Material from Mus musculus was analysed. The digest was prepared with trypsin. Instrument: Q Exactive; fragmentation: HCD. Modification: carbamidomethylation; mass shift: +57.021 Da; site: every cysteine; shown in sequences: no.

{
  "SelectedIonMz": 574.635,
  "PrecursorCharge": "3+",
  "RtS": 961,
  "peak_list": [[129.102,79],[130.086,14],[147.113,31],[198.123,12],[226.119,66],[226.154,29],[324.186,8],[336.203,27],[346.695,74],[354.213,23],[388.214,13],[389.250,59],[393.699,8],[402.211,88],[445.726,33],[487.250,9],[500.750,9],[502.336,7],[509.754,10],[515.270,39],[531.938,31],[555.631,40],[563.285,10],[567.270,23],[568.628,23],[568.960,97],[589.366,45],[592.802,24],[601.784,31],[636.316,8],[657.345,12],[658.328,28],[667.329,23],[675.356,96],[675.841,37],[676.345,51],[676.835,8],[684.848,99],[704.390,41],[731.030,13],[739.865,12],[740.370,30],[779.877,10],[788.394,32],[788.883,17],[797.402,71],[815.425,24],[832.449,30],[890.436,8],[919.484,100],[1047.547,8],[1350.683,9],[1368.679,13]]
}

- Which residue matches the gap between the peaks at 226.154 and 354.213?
  Peak-to-peak difference 128.059; matches glutamine (Q), residue mass 128.059.

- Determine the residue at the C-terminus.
  K, lysine.

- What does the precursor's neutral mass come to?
  1720.883 Da, where the mass equals 3 times (m/z − 1.00728).

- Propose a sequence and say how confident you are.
    KPQPSHQSQDSLK[GG]K [0.99]

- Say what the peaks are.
  y1 147.11; y2 389.25; y3 502.34; y4 589.37; y5 704.39; y6 832.45; y7 919.48; y8 1047.55; y9^2+ 592.80; y10^2+ 636.32; y11 1368.68; y11^2+ 684.85; y13^2+ 797.40; y13^3+ 531.94; b2 226.15; b3 354.21; b6 675.36; b7^2+ 402.21; b8 890.44; b8^2+ 445.73; b9^2+ 509.75; b10^2+ 567.27; b12^2+ 667.33; b13^2+ 788.39; y1-H2O 129.10; y1-NH3 130.09; y6-NH3 815.43; y8-H2O^2+ 515.27; y11-H2O 1350.68; y11-H2O^2+ 675.84; y12-H2O^2+ 739.87; y12-NH3^2+ 740.37; y13-NH3^2+ 788.88; b3-H2O 336.20; b6-H2O 657.35; b6-NH3 658.33; b7-NH3^2+ 393.70; b9-H2O^2+ 500.75; b11-H2O^2+ 601.78; b13-NH3^2+ 779.88; parent-H2O^3+ 568.63; parent-NH3^3+ 568.96; int PQ-CO 198.12; int PQ 226.12; y11-H2O^2+ iso1 676.35